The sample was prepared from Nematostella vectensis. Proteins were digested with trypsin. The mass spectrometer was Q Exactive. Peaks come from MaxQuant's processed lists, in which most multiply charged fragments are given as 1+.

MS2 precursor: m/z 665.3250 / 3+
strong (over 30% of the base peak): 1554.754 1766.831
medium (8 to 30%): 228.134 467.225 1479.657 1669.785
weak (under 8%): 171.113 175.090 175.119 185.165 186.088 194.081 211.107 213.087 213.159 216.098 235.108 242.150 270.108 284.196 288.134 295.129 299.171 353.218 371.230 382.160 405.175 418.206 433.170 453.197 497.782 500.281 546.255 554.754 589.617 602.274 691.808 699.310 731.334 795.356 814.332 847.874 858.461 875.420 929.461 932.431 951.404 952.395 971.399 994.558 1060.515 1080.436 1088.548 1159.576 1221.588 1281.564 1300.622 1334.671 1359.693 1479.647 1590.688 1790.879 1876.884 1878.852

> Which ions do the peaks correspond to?
y1 175.119 | y3 467.225 | y6++ 418.206 | y9++ 554.754 | y10 1221.588 | y11 1334.671 | y13 1554.754 | y14 1669.785 | y15 1766.831 | y15+++ 589.617 | b2 228.134 | y7-H2O 932.431 | y16-H2O 1876.884 | b2-NH3 211.107 | internal PD 213.087 | internal PDG 270.108 | internal PDGY 433.170 | internal PDGYI 546.255

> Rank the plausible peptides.
VQPDGYIITGDRPDYER - 99%